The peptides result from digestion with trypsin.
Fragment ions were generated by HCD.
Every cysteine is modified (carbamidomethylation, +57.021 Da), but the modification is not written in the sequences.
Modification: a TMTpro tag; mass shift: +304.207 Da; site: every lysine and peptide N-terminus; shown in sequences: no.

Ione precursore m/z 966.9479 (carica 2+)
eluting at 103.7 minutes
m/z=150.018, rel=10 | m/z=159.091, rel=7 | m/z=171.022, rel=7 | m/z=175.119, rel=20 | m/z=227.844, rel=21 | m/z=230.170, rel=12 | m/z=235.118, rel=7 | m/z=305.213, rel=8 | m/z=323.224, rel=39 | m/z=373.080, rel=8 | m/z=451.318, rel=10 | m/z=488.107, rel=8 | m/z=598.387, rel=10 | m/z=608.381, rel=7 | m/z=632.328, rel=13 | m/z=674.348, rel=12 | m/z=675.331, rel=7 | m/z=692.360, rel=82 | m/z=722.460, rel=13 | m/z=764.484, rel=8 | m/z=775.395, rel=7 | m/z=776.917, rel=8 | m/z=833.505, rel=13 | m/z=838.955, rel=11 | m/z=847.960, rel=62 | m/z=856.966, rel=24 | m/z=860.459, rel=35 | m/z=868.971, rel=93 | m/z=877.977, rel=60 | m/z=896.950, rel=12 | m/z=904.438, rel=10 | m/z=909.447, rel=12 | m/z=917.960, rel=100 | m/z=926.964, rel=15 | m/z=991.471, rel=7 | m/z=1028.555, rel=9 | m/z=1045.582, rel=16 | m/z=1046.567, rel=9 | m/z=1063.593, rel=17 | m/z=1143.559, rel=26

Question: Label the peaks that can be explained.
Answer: y1 (175.119); y5 (692.360); b2 (608.381); b3 (764.484); y5-NH3 (675.331); y6-H3PO4 (775.395); y7-H3PO4 (904.438); b4-H3PO4 (833.505); b6-H3PO4 (1143.559); p-H3PO4²⁺ (917.960); imm. W (159.091); tag ion (305.213)

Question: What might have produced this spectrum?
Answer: FRRS(ph)ET(ph)PPHWR, probability 99%

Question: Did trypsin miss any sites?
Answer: It contains 2, located after R2 and R3.

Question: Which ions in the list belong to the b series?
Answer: b2 and b3.

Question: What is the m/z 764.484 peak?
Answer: What appears at m/z 764.484 is b3, namely the first 3 residues (FRR), charge 1+.